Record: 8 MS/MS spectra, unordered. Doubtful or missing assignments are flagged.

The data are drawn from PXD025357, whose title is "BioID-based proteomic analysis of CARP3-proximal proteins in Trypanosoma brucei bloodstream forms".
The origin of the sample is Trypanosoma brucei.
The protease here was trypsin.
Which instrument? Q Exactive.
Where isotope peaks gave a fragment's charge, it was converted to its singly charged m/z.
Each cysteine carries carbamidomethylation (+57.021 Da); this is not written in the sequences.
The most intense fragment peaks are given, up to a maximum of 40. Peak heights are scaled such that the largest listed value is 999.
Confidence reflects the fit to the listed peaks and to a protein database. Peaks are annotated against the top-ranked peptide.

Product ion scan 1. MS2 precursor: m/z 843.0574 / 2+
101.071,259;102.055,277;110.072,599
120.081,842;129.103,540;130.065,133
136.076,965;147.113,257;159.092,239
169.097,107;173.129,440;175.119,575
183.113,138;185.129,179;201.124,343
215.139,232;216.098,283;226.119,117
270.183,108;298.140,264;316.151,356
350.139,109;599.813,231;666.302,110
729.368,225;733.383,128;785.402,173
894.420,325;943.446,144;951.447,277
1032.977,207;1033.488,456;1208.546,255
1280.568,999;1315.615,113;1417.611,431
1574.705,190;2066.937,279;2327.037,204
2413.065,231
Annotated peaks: none made
Match: no confident match

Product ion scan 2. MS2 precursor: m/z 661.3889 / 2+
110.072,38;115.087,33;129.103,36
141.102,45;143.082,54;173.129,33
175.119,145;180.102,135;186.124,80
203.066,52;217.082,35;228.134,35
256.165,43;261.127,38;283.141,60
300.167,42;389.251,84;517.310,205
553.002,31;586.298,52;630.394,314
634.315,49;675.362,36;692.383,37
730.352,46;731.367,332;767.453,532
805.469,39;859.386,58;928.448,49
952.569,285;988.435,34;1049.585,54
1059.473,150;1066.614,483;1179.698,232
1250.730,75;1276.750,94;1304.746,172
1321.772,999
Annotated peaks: none made
Match: no peptide assigned

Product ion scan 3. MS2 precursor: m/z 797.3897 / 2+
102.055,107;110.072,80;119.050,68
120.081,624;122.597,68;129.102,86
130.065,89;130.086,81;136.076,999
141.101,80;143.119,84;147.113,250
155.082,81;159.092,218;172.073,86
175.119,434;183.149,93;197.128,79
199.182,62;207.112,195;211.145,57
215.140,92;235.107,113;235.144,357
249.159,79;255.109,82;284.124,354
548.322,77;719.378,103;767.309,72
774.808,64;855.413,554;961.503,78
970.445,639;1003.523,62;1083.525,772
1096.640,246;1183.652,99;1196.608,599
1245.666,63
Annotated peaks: immonium E = 102.055, immonium F = 120.081, immonium Y = 136.076, int(GP) = 155.082, y_1 = 175.119, int(PGE) = 284.124, y_4 = 548.322, y_6 = 855.413, y_7 = 970.445, y_8 = 1083.525, y_9 = 1196.608
Match: GGPGELLDFCPYIR
Confidence in the match: 90%
Could also be: none close
Mass error: -0.5 ppm; Protein match: Leishmanolysin-like peptidase (Tb11.0370, Q4FKH1); Residues: 411-424; Species: Trypanosoma brucei; Residues whose order the peaks leave open: G1-E5, F9-C10, P11-I13

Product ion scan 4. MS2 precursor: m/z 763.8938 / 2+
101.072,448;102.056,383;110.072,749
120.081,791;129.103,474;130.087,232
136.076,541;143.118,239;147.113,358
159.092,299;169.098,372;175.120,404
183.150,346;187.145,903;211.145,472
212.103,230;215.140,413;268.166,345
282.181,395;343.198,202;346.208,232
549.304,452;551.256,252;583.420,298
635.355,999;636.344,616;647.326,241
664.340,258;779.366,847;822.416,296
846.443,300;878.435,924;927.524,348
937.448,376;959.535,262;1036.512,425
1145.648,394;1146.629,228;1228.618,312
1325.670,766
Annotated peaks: none made
Match: unidentified

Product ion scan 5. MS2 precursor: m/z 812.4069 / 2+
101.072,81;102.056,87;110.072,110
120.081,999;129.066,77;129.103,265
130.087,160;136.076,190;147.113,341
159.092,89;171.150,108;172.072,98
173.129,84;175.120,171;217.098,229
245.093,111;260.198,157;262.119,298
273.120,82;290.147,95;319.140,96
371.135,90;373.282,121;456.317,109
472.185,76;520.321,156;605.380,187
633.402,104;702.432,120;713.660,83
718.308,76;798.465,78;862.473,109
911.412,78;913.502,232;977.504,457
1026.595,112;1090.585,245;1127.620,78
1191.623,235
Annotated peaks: none made
Match: no confident match

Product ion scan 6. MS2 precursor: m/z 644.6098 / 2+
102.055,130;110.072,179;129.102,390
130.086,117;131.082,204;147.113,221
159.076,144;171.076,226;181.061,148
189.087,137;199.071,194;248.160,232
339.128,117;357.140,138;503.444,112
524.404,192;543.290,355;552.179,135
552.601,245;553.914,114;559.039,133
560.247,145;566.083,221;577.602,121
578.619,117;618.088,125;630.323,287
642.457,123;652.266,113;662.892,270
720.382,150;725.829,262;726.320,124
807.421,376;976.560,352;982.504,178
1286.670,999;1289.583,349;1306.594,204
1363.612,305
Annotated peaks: none made
Match: unknown

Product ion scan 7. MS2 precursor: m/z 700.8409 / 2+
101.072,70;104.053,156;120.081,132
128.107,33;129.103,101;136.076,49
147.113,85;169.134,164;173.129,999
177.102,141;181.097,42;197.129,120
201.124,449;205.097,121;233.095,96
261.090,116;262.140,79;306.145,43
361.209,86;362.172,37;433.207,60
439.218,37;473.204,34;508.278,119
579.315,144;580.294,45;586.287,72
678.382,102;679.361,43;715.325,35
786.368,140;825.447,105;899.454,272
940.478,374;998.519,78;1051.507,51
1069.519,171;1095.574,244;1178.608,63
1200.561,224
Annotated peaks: none made
Match: unassigned

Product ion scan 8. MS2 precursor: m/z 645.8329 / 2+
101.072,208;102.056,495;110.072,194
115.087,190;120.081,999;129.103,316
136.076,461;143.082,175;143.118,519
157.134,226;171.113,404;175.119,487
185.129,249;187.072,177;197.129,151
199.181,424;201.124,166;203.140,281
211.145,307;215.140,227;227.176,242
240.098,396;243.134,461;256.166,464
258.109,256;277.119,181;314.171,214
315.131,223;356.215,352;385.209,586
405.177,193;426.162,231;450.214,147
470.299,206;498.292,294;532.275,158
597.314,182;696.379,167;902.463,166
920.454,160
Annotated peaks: immonium F = 120.081, immonium Y = 136.076, a_2 = 143.118, b_2 = 171.113, y_1 = 175.119, y_5 = 597.314, y_6 = 696.379
Match: LGFNYVFGAFR
Confidence in the match: 55%
Could also be: LAAESLRCSAGR 10%
Different peptides fit this precursor.